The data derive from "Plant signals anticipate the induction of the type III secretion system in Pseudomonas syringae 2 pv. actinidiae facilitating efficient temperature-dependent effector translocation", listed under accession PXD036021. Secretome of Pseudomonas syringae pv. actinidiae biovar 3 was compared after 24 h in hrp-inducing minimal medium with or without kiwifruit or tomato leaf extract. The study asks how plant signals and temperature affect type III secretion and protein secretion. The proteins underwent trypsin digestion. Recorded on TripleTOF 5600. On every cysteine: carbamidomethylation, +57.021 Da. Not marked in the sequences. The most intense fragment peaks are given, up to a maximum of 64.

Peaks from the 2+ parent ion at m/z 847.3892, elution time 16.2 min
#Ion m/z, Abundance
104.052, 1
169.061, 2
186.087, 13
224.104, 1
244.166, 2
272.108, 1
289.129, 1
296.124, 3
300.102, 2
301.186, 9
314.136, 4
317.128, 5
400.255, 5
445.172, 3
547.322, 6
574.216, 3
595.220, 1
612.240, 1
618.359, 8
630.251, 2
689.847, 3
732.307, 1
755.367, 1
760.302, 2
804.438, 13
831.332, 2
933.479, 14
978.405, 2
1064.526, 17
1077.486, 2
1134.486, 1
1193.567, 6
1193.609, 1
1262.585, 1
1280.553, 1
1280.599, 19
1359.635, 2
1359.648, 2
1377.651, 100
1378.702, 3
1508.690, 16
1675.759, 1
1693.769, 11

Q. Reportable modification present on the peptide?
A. No reportable modification.

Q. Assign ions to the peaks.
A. 244.166 (y2 +PK); 301.186 (y3 +G); 400.255 (y4 +V); 547.322 (y5 +F); 618.359 (y6 +A); 804.438 (y7 +W); 933.479 (y8 +E); 1064.526 (y9 +M); 1193.567 (y10 +E); 630.251 (b6); 272.108 (b3-H2O); 612.240 (b6-H2O); 1693.769 (precursor); 104.052 (immonium M)

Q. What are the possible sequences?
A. ASMPNEMEWAFVGPK
Assignment confidence: 0.99

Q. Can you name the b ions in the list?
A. b6.

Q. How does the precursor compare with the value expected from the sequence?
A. Calculated m/z: 847.3893; error: -0.1 ppm.